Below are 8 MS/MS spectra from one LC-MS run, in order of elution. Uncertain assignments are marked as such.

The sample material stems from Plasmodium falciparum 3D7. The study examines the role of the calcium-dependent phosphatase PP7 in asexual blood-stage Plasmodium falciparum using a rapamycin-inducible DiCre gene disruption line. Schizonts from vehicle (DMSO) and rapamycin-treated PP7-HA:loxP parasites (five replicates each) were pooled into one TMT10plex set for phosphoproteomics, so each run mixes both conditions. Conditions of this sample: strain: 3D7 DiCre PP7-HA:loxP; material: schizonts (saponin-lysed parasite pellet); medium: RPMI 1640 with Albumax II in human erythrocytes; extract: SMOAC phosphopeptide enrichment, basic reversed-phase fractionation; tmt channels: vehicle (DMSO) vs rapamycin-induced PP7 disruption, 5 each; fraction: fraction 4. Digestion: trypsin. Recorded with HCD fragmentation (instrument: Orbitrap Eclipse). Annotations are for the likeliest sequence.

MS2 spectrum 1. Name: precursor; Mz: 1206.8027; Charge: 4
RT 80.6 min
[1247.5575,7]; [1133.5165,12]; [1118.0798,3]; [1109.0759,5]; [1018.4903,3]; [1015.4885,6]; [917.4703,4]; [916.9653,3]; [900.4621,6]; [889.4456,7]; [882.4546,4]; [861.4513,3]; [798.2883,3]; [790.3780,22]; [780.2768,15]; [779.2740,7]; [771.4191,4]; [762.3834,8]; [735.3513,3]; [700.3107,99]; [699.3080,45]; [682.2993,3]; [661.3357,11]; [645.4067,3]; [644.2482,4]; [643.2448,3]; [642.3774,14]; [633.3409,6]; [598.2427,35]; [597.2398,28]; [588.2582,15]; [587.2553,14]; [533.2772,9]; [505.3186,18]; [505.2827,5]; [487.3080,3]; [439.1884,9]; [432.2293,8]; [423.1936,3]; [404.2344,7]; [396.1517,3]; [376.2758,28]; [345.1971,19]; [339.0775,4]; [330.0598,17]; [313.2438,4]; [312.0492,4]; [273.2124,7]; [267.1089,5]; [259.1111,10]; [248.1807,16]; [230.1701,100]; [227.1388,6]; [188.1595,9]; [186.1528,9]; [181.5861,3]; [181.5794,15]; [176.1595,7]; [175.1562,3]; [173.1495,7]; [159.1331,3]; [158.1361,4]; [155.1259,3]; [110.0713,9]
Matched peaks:
376.28	y1
505.32	y2
642.38	y3
771.42	y4
900.46	y5
1015.49	y6
345.20	b1
432.23	b2
533.28	b3
661.34	b4
790.38	b5
889.45	b6
1018.49	b7
1133.52	b8
1247.56	b9
916.97	b12(2+)
487.31	y2-18
882.45	y5-18
404.23	a2
505.28	a3
633.34	a4
762.38	a5
861.45	a6
396.15	internal EEH
110.07	immonium H
230.17	whole tag
917.47	b12(2+) isotope
Proposed sequence: (+229.16)-DSTQEVEDNIK(+229.16)DS(+79.97)IEGNK(+229.16)DDNANIS(+79.97)NDDEEHEK(+229.16) isolated at M+1
ID confidence: strong, 90%
Not ruled out: none found
Molecular formula: C180[13C]16H314N48[15N]4O84P2 | Protein match: Protein transport protein SEC7, putative (PF3D7_1442900, Q8IL42) | Order not shown by the fragments: I10-D12, S13-D27

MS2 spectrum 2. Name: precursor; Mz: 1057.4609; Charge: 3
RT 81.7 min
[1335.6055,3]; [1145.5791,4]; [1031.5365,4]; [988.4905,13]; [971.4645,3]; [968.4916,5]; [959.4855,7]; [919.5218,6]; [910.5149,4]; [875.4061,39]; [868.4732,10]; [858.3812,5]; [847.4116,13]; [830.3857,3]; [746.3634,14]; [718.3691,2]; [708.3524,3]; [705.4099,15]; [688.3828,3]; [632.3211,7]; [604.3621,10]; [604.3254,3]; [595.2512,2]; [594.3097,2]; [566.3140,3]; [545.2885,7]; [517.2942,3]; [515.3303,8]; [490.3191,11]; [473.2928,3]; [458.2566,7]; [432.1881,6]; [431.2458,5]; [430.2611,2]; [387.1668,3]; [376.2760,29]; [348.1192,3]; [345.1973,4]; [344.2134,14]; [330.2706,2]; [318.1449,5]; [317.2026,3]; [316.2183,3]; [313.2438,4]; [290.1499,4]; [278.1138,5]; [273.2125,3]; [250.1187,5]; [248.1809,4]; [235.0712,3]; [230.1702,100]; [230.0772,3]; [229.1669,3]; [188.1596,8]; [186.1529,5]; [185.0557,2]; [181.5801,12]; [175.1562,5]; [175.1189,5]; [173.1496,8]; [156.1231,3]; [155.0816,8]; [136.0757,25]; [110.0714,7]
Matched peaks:
376.28	y1
490.32	y2
604.36	y3
705.41	y4
868.47	y5
1031.54	y6
1145.58	y7
344.21	b1
458.26	b2
545.29	b3
632.32	b4
746.36	b5
875.41	b6
988.49	b7
473.29	y2-17
688.38	y4-17
858.38	b6-17
971.46	b7-17
1335.61	b10-98
316.22	a1
430.26	a2
517.29	a3
604.33	a4
718.37	a5
847.41	a6
155.08	internal PG
250.12	internal YN-28
278.11	internal YN
318.14	internal PGY
432.19	internal NPGY
595.25	internal PGYNY
136.08	immonium Y
230.17	whole tag
Proposed sequence: (+229.16)-NNSSNEIYS(+79.97)DC(+57.02)NPGYNYYTNNK(+229.16) isolated at M+1
ID confidence: moderate, 75%
Not ruled out: (+229.16)-NNSSNEIYSDC(+57.02)NPGY(+79.97)NYYTNNK(+229.16) isolated at M+1 (very weak, 25%)
Positional isomers that this scan does not fully resolve.
Protein match: Alpha/beta hydrolase, putative (PF3D7_0403800, Q8I1Z1)

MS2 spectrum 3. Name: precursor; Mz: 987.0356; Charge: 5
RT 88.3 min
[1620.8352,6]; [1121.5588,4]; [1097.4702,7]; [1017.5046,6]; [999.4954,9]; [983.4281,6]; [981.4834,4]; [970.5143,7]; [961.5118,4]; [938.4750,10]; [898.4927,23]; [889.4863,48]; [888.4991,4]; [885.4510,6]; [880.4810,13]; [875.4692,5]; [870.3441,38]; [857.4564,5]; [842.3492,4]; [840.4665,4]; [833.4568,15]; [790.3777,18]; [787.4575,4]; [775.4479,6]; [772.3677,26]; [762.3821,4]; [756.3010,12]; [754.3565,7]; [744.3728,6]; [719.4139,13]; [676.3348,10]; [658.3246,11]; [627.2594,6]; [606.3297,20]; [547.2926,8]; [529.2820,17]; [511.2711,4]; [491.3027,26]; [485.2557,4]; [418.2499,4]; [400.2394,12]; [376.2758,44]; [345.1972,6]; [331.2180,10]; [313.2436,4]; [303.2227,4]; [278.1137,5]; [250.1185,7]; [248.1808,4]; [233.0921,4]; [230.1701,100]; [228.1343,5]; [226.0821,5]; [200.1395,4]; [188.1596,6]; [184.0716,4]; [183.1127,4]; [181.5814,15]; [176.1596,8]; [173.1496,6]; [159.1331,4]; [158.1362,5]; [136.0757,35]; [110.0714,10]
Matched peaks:
376.28	y1
491.30	y2
606.33	y3
719.41	y4
833.46	y5
970.51	y6
331.22	b1
627.26	b3
756.30	b4
870.34	b5
983.43	b6
1097.47	b7
400.24	b2-98
529.28	b3-98
658.32	b4-98
772.37	b5-98
885.45	b6-98
999.50	b7-98
303.22	a1
842.35	a5
200.14	internal NI-28
228.13	internal NI
250.12	internal NY-28
278.11	internal NY
110.07	immonium H
136.08	immonium Y
230.17	whole tag
Proposed sequence: (+229.16)-TS(+79.97)EENINYNS(+79.97)NNS(+79.97)NENSVQDK(+229.16)K(+229.16)S(+79.97)VEEHNIDDK(+229.16)
ID confidence: very weak, 15%
Not ruled out: (+229.16)-TS(+79.97)EENINYNS(+79.97)NNSNENS(+79.97)VQDK(+229.16)K(+229.16)S(+79.97)VEEHNIDDK(+229.16) (very weak, 15%); (+229.16)-TS(+79.97)EENINYNS(+79.97)NNS(+79.97)NENS(+79.97)VQDK(+229.16)K(+229.16)SVEEHNIDDK(+229.16) (very weak, 15%); (+229.16)-TS(+79.97)EENINYNSNNS(+79.97)NENS(+79.97)VQDK(+229.16)K(+229.16)S(+79.97)VEEHNIDDK(+229.16) (very weak, 15%)
Positional isomers that this scan does not fully resolve.

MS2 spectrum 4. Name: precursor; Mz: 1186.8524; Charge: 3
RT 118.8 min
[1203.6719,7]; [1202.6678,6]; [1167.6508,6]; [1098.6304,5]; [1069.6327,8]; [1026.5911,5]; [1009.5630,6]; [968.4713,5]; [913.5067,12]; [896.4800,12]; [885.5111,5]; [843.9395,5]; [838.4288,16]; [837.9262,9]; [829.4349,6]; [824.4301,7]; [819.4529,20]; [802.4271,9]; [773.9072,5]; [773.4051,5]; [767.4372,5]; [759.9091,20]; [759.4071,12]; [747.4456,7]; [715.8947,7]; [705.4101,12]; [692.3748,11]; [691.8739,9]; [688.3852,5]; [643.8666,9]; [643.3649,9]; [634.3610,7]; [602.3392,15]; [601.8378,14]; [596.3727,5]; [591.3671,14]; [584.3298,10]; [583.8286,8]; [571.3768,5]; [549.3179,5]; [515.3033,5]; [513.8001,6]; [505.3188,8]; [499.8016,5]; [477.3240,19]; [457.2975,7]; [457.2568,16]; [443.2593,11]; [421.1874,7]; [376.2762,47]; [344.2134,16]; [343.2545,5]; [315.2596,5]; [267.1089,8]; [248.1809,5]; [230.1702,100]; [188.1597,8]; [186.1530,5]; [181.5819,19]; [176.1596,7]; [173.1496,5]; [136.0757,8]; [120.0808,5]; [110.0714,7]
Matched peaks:
376.28	y1
477.32	y2
591.37	y3
705.41	y4
819.45	y5
344.21	b1
457.30	b2
913.51	b6
457.26	b6(2+)
1026.59	b7
513.80	b7(2+)
549.32	b8(2+)
688.39	y4-17
802.43	y5-17
596.37	b3-17
767.44	b5-17
896.48	b6-17
1009.56	b7-17
583.83	b9-98(2+)
885.51	a6
120.08	immonium F
136.08	immonium Y
230.17	whole tag
584.33	b9-98(2+) isotope
Proposed sequence: (+229.16)-NLRNGELAS(+79.97)FSY(+79.97)EMENTS(+79.97)NINNNTK(+229.16)
ID confidence: very weak, 20%
Not ruled out: (+229.16)-NLRNGELAS(+79.97)FSY(+79.97)EMENT(+79.97)SNINNNTK(+229.16) (very weak, 15%); (+229.16)-NLRNGELAS(+79.97)FS(+79.97)Y(+79.97)EMENTSNINNNTK(+229.16) (very weak, 15%); (+229.16)-NLRNGELAS(+79.97)FS(+79.97)YEMENTS(+79.97)NINNNTK(+229.16) (very weak, 10%)
Positional isomers that this scan does not fully resolve.

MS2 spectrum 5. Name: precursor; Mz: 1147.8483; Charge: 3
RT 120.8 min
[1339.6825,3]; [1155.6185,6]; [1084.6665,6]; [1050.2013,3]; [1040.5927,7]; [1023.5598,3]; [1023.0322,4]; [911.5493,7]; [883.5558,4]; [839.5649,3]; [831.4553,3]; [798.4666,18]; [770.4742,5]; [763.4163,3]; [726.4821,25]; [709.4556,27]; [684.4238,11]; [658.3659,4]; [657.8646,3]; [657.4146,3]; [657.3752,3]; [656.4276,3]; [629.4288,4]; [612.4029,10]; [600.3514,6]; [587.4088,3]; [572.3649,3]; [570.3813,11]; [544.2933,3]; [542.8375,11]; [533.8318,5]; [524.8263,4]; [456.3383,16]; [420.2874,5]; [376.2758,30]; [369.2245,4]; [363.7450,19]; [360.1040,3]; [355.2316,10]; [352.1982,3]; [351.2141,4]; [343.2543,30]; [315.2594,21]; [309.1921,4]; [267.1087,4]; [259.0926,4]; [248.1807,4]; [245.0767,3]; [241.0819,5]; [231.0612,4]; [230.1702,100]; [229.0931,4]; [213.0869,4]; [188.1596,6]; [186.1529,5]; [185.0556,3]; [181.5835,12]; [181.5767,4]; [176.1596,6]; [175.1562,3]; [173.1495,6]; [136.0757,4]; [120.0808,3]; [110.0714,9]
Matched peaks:
376.28	y1
629.43	y3
726.48	y4
363.75	y4(2+)
839.56	y5
420.29	y5(2+)
1084.67	y8
542.84	y8(2+)
600.35	y9(2+)
657.86	y10(2+)
343.25	b1
456.34	b2
570.38	b3
684.42	b4
798.47	b5
911.55	b6
1040.59	b7
1155.62	b8
612.40	y3-17
709.46	y4-17
355.23	y4-17(2+)
533.83	y8-18(2+)
1023.56	b7-17
315.26	a1
656.43	a4
770.47	a5
883.56	a6
229.09	internal NN
231.06	internal DD
245.08	internal ED
351.21	internal PPR
230.17	whole tag
658.37	y10(2+) isotope
Proposed sequence: (+229.16)-ILNNNLEDS(+79.97)NT(+79.97)IS(+79.97)DDDDASSLPPRK(+229.16)
ID confidence: strong, 90%
Not ruled out: none found
Molecular formula: C128[13C]8H226N35[15N]2O60P3 | Protein match: Small subunit rRNA processing factor, putative (PF3D7_1207100, Q8I5X4) | Order not shown by the fragments: S9-D15, A18-S20, P23-R24

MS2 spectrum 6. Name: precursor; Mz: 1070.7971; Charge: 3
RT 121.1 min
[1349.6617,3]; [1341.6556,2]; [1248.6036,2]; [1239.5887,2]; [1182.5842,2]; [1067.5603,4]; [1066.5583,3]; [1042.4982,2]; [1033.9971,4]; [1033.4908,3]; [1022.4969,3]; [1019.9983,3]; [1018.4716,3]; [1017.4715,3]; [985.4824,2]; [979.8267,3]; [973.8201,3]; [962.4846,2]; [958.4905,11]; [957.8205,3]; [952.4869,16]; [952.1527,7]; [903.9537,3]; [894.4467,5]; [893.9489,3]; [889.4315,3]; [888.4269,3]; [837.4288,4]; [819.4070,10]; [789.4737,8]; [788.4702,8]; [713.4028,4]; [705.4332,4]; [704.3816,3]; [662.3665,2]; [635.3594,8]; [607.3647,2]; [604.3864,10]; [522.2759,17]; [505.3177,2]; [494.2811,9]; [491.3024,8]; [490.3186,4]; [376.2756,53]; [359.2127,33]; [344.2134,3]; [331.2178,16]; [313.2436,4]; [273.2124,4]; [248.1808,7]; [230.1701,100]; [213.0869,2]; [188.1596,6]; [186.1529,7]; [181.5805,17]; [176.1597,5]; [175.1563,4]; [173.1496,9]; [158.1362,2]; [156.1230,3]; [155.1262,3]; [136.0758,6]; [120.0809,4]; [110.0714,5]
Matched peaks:
376.28	y1
491.30	y2
604.39	y3
705.43	y4
359.21	b1
522.28	b2
635.36	b3
344.21	y4-18(2+)
788.47	y5-64
1066.56	y7-64
893.95	y11-98(2+)
704.38	b4-98
819.41	b5-98
331.22	a1
494.28	a2
607.36	a3
136.08	immonium Y
230.17	whole tag
894.45	y11-98(2+) isotope
Proposed sequence: (+229.16)-EYLS(+79.97)DS(+79.97)ELS(+79.97)K(+229.16)DDYDM(+15.99)TIDK(+229.16)
ID confidence: weak, 60%
Not ruled out: (+229.16)-EYLSDS(+79.97)ELS(+79.97)K(+229.16)DDY(+79.97)DM(+15.99)TIDK(+229.16) (very weak, 15%); (+229.16)-EYLS(+79.97)DS(+79.97)ELSK(+229.16)DDY(+79.97)DM(+15.99)TIDK(+229.16) (very weak, 5%)
Positional isomers that this scan does not fully resolve.
Protein match: Allantoicase domain-containing protein (PF3D7_0729100, C0H4Q1)

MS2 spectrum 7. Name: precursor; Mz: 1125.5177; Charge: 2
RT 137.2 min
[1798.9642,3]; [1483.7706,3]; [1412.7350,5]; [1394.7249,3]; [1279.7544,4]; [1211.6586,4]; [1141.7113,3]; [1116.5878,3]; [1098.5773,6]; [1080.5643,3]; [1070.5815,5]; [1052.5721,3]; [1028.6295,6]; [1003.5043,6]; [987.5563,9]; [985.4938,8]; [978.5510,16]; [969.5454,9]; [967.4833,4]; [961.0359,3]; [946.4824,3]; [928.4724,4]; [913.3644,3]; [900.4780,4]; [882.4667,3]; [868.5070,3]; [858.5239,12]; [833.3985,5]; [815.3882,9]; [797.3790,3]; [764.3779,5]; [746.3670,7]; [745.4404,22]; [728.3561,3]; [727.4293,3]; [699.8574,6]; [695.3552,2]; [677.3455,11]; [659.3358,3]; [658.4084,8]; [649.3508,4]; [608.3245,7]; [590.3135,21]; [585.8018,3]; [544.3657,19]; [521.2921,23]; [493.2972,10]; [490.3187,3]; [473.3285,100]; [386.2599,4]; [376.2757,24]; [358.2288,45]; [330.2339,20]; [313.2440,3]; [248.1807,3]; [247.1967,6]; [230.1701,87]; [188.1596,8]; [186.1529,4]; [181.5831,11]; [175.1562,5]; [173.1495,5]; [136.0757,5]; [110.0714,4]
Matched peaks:
376.28	y1
473.33	y2
544.37	y3
658.41	y4
745.44	y5
858.52	y6
1028.63	y8
1141.71	y9
358.23	b1
521.29	b2
608.32	b3
727.43	y5-18
590.31	b3-18
677.35	b4-98
330.23	a1
493.30	a2
136.08	immonium Y
230.17	whole tag
Proposed sequence: (+229.16)-QYSS(+79.97)S(+79.97)S(+79.97)LGIISNAPK(+229.16)
ID confidence: weak, 55%
Not ruled out: (+229.16)-QYS(+79.97)SS(+79.97)S(+79.97)LGIISNAPK(+229.16) (very weak, 5%)
Positional isomers that this scan does not fully resolve.

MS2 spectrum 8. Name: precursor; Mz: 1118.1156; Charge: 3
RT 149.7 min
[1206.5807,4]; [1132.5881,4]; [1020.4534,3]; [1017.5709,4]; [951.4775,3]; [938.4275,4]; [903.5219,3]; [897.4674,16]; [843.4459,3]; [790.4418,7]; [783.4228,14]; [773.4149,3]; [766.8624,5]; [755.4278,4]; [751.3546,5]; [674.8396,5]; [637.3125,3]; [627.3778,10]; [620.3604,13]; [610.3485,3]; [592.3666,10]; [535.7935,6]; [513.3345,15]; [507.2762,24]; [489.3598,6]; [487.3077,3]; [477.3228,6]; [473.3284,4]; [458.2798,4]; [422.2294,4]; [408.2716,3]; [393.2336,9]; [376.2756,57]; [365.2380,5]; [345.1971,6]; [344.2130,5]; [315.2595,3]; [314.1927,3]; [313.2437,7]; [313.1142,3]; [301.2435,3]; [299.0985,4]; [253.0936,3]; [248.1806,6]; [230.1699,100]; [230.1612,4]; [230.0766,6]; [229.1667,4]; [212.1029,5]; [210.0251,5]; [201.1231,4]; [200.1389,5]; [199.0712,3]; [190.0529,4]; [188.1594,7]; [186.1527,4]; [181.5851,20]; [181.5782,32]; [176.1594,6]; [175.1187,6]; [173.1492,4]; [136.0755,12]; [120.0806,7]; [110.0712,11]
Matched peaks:
376.28	y1
513.33	y2
627.38	y3
314.19	y3(2+)
790.44	y4
903.52	y5
1017.57	y6
1132.59	y7
393.23	b1
507.28	b2
620.36	b3
783.42	b4
897.47	b5
610.35	y3-17
773.41	y4-17
365.24	a1
592.37	a3
755.43	a4
110.07	immonium H
136.08	immonium Y
230.17	whole tag
Proposed sequence: (+229.16)-YNIYNS(+79.97)S(+79.97)TS(+79.97)PDNS(+79.97)DIDNLYNHK(+229.16)
ID confidence: very weak, 25%
Not ruled out: (+229.16)-YNIYNS(+79.97)S(+79.97)T(+79.97)S(+79.97)PDNSDIDNLYNHK(+229.16) (very weak, 20%); (+229.16)-YNIYNSS(+79.97)T(+79.97)S(+79.97)PDNS(+79.97)DIDNLYNHK(+229.16) (very weak, 20%); (+229.16)-YNIYNS(+79.97)ST(+79.97)S(+79.97)PDNS(+79.97)DIDNLYNHK(+229.16) (very weak, 15%)
Positional isomers that this scan does not fully resolve.
Protein match: RNA helicase (PF3D7_1364300, A0A5K1K9B8)